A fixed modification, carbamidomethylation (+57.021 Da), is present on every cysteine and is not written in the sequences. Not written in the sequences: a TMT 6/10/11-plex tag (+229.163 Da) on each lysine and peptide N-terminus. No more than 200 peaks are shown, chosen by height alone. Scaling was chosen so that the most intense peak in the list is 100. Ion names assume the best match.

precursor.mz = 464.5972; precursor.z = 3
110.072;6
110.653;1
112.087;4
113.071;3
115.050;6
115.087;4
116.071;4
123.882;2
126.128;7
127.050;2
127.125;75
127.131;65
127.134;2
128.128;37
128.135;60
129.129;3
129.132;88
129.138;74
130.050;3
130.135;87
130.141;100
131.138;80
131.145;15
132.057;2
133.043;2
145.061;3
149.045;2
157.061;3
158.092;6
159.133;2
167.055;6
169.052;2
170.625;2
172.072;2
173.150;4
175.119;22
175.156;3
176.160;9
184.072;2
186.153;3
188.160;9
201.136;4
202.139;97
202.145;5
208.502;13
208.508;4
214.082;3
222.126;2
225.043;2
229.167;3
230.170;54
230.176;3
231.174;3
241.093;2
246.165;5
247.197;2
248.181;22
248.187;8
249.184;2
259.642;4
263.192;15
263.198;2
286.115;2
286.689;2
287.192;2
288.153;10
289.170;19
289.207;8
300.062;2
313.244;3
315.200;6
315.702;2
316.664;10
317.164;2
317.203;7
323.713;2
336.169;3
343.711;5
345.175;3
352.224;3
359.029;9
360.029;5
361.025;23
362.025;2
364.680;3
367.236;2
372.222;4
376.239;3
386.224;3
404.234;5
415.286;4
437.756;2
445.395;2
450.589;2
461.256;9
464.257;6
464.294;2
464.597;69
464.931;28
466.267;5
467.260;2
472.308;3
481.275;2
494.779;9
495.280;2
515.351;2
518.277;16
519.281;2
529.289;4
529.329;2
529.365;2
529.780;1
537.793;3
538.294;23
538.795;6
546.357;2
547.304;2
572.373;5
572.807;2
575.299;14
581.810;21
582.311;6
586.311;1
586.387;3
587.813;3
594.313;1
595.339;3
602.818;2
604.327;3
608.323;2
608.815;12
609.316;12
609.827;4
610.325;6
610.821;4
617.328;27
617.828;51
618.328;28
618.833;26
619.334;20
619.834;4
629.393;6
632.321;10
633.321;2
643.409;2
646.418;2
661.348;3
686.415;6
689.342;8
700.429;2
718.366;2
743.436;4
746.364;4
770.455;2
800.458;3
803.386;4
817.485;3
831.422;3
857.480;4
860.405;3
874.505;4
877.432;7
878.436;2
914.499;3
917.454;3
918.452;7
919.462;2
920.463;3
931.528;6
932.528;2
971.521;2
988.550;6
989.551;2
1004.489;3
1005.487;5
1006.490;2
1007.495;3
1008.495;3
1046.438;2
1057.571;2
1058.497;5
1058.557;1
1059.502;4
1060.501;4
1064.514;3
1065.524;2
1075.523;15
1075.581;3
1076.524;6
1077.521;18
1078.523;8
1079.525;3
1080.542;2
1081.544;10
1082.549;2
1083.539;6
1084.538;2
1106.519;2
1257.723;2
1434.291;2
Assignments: {"175.12": "y1", "646.42": "y4", "323.71": "y4++", "352.22": "y5++", "817.49": "y7", "874.51": "y8", "437.76": "y8++", "931.53": "y9", "466.27": "y9++", "988.55": "y10", "494.78": "y10++", "1075.58": "y11", "538.29": "y11++", "317.20": "b1", "404.23": "b2", "461.26": "b3", "518.28": "b4", "575.30": "b5", "632.32": "b6", "689.34": "b7", "746.36": "b8", "803.39": "b9", "860.41": "b10", "158.09": "y1-NH3", "515.35": "y2-NH3", "572.37": "y3-NH3", "286.69": "y3-NH3++", "629.39": "y4-NH3", "315.20": "y4-NH3++", "686.42": "y5-NH3", "343.71": "y5-NH3++", "743.44": "y6-NH3", "372.22": "y6-NH3++", "800.46": "y7-NH3", "857.48": "y8-NH3", "914.50": "y9-NH3", "971.52": "y10-NH3", "1057.57": "y11-H2O", "1058.56": "y11-NH3", "529.29": "y11-H2O++", "529.78": "y11-NH3++", "386.22": "b2-H2O", "289.21": "a1", "376.24": "a2", "547.30": "a5", "604.33": "a6", "661.35": "a7", "718.37": "a8", "464.60": "prec+++", "172.07": "internal GGG", "472.31": "internal GGK", "529.33": "internal GGGK", "112.09": "Imm-R-NH3", "230.17": "intact tag", "126.13": "reporter", "127.13": "reporter", "127.13": "reporter", "127.13": "reporter", "128.13": "reporter", "128.14": "reporter", "129.13": "reporter", "129.13": "reporter", "129.14": "reporter", "130.14": "reporter", "130.14": "reporter", "131.14": "reporter", "131.15": "reporter", "231.17": "intact tag isotope", "287.19": "y3-NH3++ isotope", "315.70": "y4-NH3++ isotope", "464.93": "prec+++ isotope", "495.28": "y10++ isotope", "519.28": "b4 isotope", "538.80": "y11++ isotope", "633.32": "b6 isotope", "932.53": "y9 isotope", "989.55": "y10 isotope"}
ID: SSGGGGGGGGKR
Posterior probability: 0.99
Modified residues: only the fixed ones
Theoretical neutral mass: 1390.7683 Da
Mass error: +1.1 ppm
Explained intensity: 59%
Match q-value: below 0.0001

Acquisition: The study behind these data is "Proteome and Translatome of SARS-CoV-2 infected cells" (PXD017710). The material is from Homo sapiens. Conditions of this sample: run type: fraction series; material: cells; fraction: 4. Peptides were generated by digestion with trypsin. Measured on Q Exactive HF (HCD).